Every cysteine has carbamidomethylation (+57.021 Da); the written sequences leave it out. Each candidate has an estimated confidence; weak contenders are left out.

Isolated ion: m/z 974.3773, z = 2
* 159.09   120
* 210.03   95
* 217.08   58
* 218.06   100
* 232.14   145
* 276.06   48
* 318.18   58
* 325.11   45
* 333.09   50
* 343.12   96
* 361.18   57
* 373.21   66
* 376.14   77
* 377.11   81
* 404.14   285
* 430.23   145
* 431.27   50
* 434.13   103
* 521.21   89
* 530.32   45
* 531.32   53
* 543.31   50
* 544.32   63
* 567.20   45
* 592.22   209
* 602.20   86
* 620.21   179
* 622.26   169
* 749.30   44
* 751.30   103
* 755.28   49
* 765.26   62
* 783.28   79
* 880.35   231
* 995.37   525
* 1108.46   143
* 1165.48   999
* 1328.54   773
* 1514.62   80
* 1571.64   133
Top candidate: TDCGWYGIDEETCEGR (99%)
PTMs: only the fixed ones | Formula: C79H114N22O32S2 | Calculated monoisotopic mass: 1946.7411 Da | Matched intensity: 86% | Cleavages seen: 13 of 15 | Protein: P-type domain-containing protein (PLOB_00033148, A0ABN8P0D7) | Taxon: Porites lobata | Measured neutral mass: 1946.740 Da | Order not shown by the fragments: T1-D2, G15-R16
Interpreted peaks:
159.09 imm(W)
217.08 b2
218.06 internal-CG
232.14 y2
276.06 internal-DC
333.09 internal-DCG
361.18 y3
377.11 b3
404.14 internal-CGW
434.13 b4
521.21 y4
567.20 internal-CGWY
592.22 a5
602.20 b5-H2O
620.21 b5
622.26 y5
749.30 y12-NH3(2+)
751.30 y6
755.28 a6
765.26 b6-H2O
783.28 b6
880.35 y7
995.37 y8
1108.46 y9
1165.48 y10
1328.54 y11
1514.62 y12
1571.64 y13

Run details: The sample comes from Porites lobata. The sample: material: coral fragment; extract: host S9 post-mitochondrial protein fraction, tryptic digest. The proteins had been digested by trypsin. The instrument in this experiment was Q Exactive; ions were fragmented by HCD.